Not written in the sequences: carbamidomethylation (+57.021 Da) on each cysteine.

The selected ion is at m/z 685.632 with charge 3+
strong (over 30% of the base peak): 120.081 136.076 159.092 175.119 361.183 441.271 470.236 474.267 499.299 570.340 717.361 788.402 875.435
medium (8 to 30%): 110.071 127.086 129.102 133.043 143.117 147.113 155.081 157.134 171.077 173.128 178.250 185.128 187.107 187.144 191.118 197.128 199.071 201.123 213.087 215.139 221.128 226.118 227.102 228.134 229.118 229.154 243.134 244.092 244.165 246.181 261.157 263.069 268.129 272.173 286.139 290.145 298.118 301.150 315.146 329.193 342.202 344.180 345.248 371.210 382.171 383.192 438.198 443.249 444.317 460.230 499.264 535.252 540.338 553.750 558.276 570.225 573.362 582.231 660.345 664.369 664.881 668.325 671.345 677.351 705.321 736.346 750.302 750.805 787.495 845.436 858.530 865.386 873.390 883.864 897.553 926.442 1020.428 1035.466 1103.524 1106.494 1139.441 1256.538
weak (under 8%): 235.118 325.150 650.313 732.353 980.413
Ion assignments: 175.119 y1 +R, 290.145 y2 +D, 361.183 y3 +A, 474.267 y4 +L, 660.345 y5 +W, 717.361 y6 +G, 788.402 y7 +A, 875.435 y8 +S, 1035.466 y9 +C, 185.128 b2 +LA, 371.210 b3 +W, 499.264 b4 +Q, 873.390 b8, 1020.428 b9 +M[+15.9949], 157.134 a2, 315.146 int. AGW, 133.043 imm. C(cam), 159.092 imm. W
Peptide candidates:
* LAWQAGMDM[+15.9949]CSAGWLADR (90%)
* LAWQAGM[+15.9949]DMCSAGWLADR (10%)
Too few site-determining ions to place the modification firmly.
Molecular formula: C87H131N25O27S3
Calculated monoisotopic mass: 2053.8808 Da
Bonds covered: 13 of 17
From protein: Aggrecan core protein (ACAN, P16112)
Location: 288-305
Protein's organism: Homo sapiens
Observed mass: 2053.874 Da
Order not shown by the fragments: L1-A2, A5-D8

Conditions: Sample source (organism): Homo sapiens. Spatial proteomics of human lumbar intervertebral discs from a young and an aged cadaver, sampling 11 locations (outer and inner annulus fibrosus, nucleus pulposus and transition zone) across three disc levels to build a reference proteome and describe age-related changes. Experimental condition: material: intervertebral disc; extract: 4M guanidine hydrochloride extract, tryptic peptides; fraction: high pH reversed-phase fraction 2. Enzyme: trypsin. Measured on Orbitrap Fusion Lumos (HCD).